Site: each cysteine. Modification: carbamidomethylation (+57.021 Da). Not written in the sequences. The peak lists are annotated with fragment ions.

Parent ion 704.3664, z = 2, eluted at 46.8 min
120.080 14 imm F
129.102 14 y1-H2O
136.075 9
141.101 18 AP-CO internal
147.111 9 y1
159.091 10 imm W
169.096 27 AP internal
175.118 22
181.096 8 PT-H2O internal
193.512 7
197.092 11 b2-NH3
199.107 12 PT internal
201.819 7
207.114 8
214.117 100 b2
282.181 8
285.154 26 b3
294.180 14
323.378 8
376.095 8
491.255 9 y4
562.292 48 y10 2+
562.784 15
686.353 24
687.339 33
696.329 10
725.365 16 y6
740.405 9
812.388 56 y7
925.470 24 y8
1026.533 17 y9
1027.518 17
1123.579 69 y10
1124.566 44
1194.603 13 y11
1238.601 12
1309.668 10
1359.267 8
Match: VNAPTISSFSAWK
Confidence: 99%
Modified residues: none; Molecular formula: C65H98N16O19; Monoisotopic mass: 1406.7194 Da; Bond coverage: 8 of 12; Species: Caenorhabditis elegans; Observed mass: 1406.718 Da; Stretches of unproven order: V1-N2, S8-F9, S10-W12

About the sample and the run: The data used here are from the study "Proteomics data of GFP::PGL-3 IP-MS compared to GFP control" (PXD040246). The sample comes from Caenorhabditis elegans. Recorded for this sample: material: embryos; treatment: heat stress (26 °C); extract: GFP-Trap immunoprecipitation. The digesting enzyme was trypsin. How were the spectra acquired? On Orbitrap Exploris 480, using HCD.